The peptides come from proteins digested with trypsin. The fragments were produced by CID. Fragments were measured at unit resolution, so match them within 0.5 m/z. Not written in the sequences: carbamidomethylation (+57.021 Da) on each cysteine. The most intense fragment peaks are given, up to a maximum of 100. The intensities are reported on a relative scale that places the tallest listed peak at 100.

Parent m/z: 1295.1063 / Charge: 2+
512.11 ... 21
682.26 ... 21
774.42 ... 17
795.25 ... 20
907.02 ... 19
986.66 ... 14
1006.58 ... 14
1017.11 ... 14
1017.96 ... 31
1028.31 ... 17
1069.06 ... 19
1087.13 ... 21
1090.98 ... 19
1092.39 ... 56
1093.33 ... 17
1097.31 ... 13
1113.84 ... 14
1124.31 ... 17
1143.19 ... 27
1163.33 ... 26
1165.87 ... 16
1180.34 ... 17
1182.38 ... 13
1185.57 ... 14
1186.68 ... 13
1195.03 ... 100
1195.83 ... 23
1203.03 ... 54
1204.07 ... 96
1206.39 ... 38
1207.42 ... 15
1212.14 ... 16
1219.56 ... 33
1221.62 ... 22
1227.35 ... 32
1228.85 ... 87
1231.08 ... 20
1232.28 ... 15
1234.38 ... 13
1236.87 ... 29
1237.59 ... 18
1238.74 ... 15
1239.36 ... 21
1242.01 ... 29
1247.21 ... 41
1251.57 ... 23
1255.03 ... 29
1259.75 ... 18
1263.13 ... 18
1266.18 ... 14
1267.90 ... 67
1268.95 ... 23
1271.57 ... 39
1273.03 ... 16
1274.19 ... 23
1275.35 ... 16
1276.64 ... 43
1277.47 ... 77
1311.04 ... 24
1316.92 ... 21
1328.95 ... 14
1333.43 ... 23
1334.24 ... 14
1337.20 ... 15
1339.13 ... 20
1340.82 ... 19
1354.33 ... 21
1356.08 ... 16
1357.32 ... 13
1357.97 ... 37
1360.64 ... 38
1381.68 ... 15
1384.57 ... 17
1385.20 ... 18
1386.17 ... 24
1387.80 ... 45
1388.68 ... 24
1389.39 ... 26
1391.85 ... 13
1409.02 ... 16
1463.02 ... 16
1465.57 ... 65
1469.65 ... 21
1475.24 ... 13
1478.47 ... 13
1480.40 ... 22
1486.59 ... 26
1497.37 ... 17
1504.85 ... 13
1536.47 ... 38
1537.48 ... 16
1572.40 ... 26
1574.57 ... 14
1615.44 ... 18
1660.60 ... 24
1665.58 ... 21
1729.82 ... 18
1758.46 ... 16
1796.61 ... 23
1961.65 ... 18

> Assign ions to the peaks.
512.11 (y4), 682.26 (y6), 795.25 (y7), 1092.39 (y10), 1093.33 (y10 isotope), 1124.31 (b10), 1163.33 (b11-H2O), 1195.03 (y22 2+), 1206.39 (y11), 1207.42 (y11 isotope), 1465.57 (y14), 1480.40 (b14-NH3), 1497.37 (b14), 1536.47 (y15), 1537.48 (y15 isotope), 1665.58 (y16), 1796.61 (y17)

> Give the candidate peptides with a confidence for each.
LSPFANYMEAGDSNPEALGLYMAK 0.99